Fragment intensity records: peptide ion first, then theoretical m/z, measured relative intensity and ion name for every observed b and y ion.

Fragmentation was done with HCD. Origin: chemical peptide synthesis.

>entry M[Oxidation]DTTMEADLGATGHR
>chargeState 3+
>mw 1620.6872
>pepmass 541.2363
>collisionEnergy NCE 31
598.306:100.0 = y6
470.247:30.0 = y4
911.312:21.0 = b8
263.070:17.0 = b2
711.390:17.0 = y7
369.199:14.0 = y3
826.417:14.0 = y8
897.454:14.0 = y9
356.198:13.0 = y7^2
579.272:10.0 = y11^2
725.248:10.0 = b6
299.656:8.0 = y6^2
1026.496:8.0 = y10
513.752:7.0 = y10^2
629.796:7.0 = y12^2
680.320:7.0 = y13^2
737.833:7.0 = y14^2
175.119:6.0 = y1
596.205:5.0 = b5
271.146:4.0 = y5^2
235.627:3.0 = y4^2
312.178:3.0 = y2
364.117:3.0 = b3
413.712:3.0 = y8^2
449.230:3.0 = y9^2
465.165:2.0 = b4
//

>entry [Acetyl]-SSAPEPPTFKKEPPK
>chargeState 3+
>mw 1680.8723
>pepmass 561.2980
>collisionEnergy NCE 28
584.840:100.0 = y10^2
697.888:61.0 = y12^2
341.218:11.0 = y3
288.119:6.0 = b3
1168.672:6.0 = y10
217.082:4.0 = b2
536.313:4.0 = y9^2
733.406:4.0 = y13^2
1071.620:3.0 = y9
244.166:2.0 = y2
649.361:2.0 = y11^2
776.922:2.0 = y14^2
//

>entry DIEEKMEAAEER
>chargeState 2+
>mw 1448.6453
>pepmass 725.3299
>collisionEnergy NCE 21
835.361:100.0 = y7
304.162:60.0 = y2
704.321:60.0 = y6
611.274:57.0 = y10^2
667.816:56.0 = y11^2
487.203:54.0 = b4
546.753:49.0 = y9^2
963.456:40.0 = y8
1146.498:38.0 = b10
1092.499:28.0 = y9
229.118:27.0 = b2
575.278:27.0 = y5
746.339:26.0 = b6
482.232:24.0 = y8^2
//

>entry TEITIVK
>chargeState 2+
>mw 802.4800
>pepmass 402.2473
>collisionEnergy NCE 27
573.397:100.0 = y5
231.098:56.0 = b2
460.313:30.0 = y4
246.181:29.0 = y2
702.440:27.0 = y6
147.113:14.0 = y1
359.265:12.0 = y3
344.182:4.0 = b3
445.229:3.0 = b4
//

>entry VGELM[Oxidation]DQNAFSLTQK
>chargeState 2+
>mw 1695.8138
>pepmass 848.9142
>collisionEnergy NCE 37
286.140:100.0 = b3
376.219:93.0 = y3
576.335:74.0 = y5
157.097:56.0 = b2
723.404:45.0 = y6
489.303:35.0 = y4
794.441:32.0 = y7
275.171:30.0 = y2
908.484:30.0 = y8
1151.569:29.0 = y10
147.113:26.0 = y1
399.224:15.0 = b4
1036.542:14.0 = y9
1298.604:8.0 = y11
546.259:7.0 = b5
661.286:7.0 = b6
974.425:5.0 = b9
789.345:4.0 = b7
903.388:4.0 = b8
649.806:1.0 = y11^2
1411.689:1.0 = y12
//

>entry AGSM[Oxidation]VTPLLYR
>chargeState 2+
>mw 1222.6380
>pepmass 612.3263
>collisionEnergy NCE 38
661.403:100.0 = y5
762.451:63.0 = y6
861.519:50.0 = y7
175.119:28.0 = y1
216.098:13.0 = b3
338.182:9.0 = y2
363.133:7.0 = b4
451.266:7.0 = y3
129.066:6.0 = b2
564.350:4.0 = y4
462.202:2.0 = b5
//

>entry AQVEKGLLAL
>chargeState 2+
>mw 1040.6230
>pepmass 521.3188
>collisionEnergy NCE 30
200.103:100.0 = b2
842.535:88.0 = y8
203.139:69.0 = y2
839.499:57.0 = b8
132.102:50.0 = y1
726.414:36.0 = b7
743.466:32.0 = y7
910.536:32.0 = b9
299.171:16.0 = b3
614.424:11.0 = y6
420.253:8.0 = b8^2
428.214:6.0 = b4
613.330:5.0 = b6
316.223:3.0 = y3
455.771:3.0 = b9^2
363.711:2.0 = b7^2
//

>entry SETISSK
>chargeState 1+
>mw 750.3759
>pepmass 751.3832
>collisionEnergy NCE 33
321.177:100.0 = y3
318.130:80.0 = b3
217.082:39.0 = b2
535.309:28.0 = y5
234.145:26.0 = y2
434.261:26.0 = y4
147.113:13.0 = y1
518.246:9.0 = b5
431.214:8.0 = b4
605.278:2.0 = b6
664.351:1.0 = y6
//

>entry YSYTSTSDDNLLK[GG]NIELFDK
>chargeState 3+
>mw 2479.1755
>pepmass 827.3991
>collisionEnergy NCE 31
878.462:100.0 = y7
251.103:83.0 = b2
1120.600:79.0 = y8
409.208:72.0 = y3
651.335:65.0 = y5
262.140:56.0 = y2
983.492:56.0 = y16^2
522.292:55.0 = y4
1233.684:49.0 = y9
1034.016:48.0 = y17^2
764.419:32.0 = y6
939.976:28.0 = y15^2
1115.547:27.0 = y18^2
889.452:25.0 = y14^2
147.113:22.0 = y1
617.346:17.0 = y9^2
515.214:16.0 = b4
560.803:13.0 = y8^2
1159.063:12.0 = y19^2
1346.768:12.0 = y10
788.422:9.0 = y12^2
730.909:8.0 = y11^2
845.936:8.0 = y13^2
414.166:7.0 = b3
1134.422:7.0 = b10
1460.811:6.0 = y11
673.888:5.0 = y10^2
1247.506:4.0 = b11
1575.838:4.0 = y12
//

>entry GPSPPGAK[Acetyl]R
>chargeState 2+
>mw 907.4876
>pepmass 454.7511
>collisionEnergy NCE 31
334.198:100.0 = y6^2
570.336:67.0 = y5
667.389:37.0 = y6
754.421:28.0 = y7
285.672:26.0 = y5^2
155.081:17.0 = b2
473.283:12.0 = y4
242.114:11.0 = b3
175.119:2.0 = y1
339.166:2.0 = b4
416.262:1.0 = y3
//

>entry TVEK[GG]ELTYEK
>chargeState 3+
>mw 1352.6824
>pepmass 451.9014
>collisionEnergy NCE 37
147.113:100.0 = y1
540.266:77.0 = y4
276.155:52.0 = y2
439.219:52.0 = y3
201.123:49.0 = b2
653.350:36.0 = y5
782.393:33.0 = y6
539.774:14.0 = b8^2
572.304:3.0 = b4
626.825:3.0 = y9^2
458.243:2.0 = b7^2
1024.531:2.0 = y7
330.166:1.0 = b3
//